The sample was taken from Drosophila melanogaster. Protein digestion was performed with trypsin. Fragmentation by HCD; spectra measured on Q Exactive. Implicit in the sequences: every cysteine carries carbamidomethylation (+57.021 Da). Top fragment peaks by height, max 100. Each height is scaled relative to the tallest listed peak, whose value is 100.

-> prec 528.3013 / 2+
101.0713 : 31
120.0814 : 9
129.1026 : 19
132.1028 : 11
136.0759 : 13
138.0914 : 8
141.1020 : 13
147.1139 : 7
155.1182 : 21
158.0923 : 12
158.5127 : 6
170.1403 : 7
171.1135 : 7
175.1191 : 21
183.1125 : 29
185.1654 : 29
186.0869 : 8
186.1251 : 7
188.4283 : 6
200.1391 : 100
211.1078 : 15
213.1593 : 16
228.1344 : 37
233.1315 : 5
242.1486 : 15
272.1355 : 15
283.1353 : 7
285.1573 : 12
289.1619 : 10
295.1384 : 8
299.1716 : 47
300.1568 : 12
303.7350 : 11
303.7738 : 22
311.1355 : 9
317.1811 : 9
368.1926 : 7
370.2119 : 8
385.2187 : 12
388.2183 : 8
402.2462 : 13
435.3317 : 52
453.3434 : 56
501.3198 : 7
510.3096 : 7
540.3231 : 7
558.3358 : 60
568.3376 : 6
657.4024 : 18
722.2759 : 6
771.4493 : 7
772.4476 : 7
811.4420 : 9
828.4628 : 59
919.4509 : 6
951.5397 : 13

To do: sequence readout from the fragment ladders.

Precursor at m/z 528.3013 and 2+, hence neutral mass 1054.588 Da.

Reading from the C-terminal end, the y series starts at water plus a proton (19.018):
y1 175.1191: +156.1013 = R
y2 289.1619: +114.0428 = N
y3 402.2462: +113.0843 = L/I
y4 501.3198: +99.0736 = V
y5 558.3358: +57.0160 = G
y6 657.4024: +99.0666 = V
y7 771.4493: +114.0469 = N
y8 828.4628: +57.0135 = G
Mass difference, last y ion to MH+: 227.13 = a mass that would fit A + R, or L/I + N, or Q + V

We read the b series from the N-terminus, starting from a proton (1.007):
b2 228.1344: +227.1271 = a mass that would fit A + R, or L/I + N, or Q + V
b3 285.1573: +57.0229 = G

Putting the steps together: (227.1271 Da)GNVGVLNR. This is not a full sequence. Each L may be isoleucine.

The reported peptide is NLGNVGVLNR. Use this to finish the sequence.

227.1271 Da is NL, whose residues add up to 227.127.
The whole peptide comes to 1054.588 Da, against 1054.588 measured.

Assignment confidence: 99%
Explained peaks: 175.1191: y1, 289.1619: y2, 402.2462: y3, 501.3198: y4, 558.3358: y5, 657.4024: y6, 771.4493: y7, 828.4628: y8, 228.1344: b2, 285.1573: b3, 158.0923: y1-NH3, 272.1355: y2-NH3, 385.2187: y3-NH3, 811.4420: y8-NH3, 211.1078: b2-NH3, 200.1391: a2, 171.1135: internal-LG, 185.1654: internal-VL-CO, 213.1593: internal-VL, 370.2119: internal-NVGV, 772.4476: y7 13C